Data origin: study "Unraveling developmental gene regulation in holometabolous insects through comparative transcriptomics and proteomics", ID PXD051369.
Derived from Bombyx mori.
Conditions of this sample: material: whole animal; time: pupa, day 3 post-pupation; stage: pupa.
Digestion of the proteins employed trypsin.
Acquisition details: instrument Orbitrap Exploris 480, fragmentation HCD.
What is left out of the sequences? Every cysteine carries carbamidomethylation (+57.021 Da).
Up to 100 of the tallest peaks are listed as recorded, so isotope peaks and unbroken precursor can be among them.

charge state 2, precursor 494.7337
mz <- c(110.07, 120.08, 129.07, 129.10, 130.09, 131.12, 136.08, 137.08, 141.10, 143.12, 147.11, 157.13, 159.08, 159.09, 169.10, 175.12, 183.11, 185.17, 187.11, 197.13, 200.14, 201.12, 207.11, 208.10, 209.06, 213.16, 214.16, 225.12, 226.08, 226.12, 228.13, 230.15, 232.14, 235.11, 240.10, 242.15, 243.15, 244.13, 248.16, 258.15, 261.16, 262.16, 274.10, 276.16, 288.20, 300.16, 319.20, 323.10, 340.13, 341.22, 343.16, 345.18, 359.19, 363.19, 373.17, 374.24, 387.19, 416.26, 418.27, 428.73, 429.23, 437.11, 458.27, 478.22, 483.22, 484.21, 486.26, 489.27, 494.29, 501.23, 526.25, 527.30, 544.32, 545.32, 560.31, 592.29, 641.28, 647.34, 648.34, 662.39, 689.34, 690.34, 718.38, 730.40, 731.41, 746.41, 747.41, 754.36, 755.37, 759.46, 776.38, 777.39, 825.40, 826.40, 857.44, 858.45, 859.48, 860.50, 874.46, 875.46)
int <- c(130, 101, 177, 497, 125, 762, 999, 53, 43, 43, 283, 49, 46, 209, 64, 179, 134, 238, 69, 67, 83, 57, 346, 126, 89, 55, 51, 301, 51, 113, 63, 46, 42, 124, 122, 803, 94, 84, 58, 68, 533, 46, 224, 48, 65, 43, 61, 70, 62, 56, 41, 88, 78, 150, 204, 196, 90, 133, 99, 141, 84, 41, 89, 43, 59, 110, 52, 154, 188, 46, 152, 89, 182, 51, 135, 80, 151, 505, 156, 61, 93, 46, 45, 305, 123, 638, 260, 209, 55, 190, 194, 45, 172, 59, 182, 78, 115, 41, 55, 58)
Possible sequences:
1) YALDYSEK (prob. 0.99)
Elemental formula: C45H65N9O16
Backbone bonds with an ion: 7 of 7
Measured neutral mass: 987.453 Da
Residues whose order the peaks leave open: none
Explained peaks:
- 136.08: immonium Y
- 129.10: y1-H2O
- 207.11: a2
- 147.11: y1
- 754.36: y6
- 825.40: y7
- 526.25: y4
- 641.28: y5
- 363.19: y3
- 130.09: y1-NH3
- 235.11: b2
- 345.18: y3-H2O
- 258.15: y2-H2O
- 826.40: y7 isotope
- 755.37: y6 isotope
- 137.08: immonium Y isotope
- 276.16: y2
- 300.16: internal ALD
Probably co-isolated: LQVSADINK (2+), giving b2 242.15, y2 261.16, b3 341.22, y3 374.24, y4 489.27, y5 560.31, y6 647.34, y7 746.41, y8 874.46